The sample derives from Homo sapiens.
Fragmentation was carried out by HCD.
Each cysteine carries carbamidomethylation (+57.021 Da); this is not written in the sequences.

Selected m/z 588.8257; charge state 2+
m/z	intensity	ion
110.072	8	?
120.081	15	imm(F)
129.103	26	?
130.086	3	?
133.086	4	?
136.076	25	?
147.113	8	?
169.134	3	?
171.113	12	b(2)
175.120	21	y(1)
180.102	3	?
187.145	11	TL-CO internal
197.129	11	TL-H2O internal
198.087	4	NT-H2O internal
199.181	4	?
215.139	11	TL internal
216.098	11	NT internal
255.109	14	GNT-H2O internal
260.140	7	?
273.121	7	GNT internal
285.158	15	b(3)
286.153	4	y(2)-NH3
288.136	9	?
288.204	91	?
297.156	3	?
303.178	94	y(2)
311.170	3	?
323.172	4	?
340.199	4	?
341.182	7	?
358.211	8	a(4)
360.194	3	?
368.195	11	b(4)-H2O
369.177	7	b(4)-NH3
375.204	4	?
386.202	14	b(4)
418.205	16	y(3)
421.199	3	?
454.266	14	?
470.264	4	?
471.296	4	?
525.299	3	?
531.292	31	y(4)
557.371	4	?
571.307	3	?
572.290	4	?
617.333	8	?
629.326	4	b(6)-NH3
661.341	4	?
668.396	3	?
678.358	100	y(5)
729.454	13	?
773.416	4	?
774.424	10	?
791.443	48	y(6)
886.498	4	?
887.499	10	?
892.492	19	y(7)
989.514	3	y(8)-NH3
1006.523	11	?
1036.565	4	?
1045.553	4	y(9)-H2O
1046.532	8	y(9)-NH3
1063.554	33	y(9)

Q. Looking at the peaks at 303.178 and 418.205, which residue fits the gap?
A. The step is 115.027; aspartate (D) has residue mass 115.027 and matches it.

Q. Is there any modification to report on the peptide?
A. None to report.

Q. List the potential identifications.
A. IGNTLFIDQR [0.99]

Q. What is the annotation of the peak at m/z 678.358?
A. m/z 678.358, ion y(5), the last 5 residues (FIDQR), charge 1+.

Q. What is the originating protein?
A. Serpin A12 (SERPINA12, Q8IW75), residues 134 to 143.

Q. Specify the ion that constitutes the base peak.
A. That's y(5) at m/z 678.358, in other words the last 5 residues (FIDQR), charge 1+.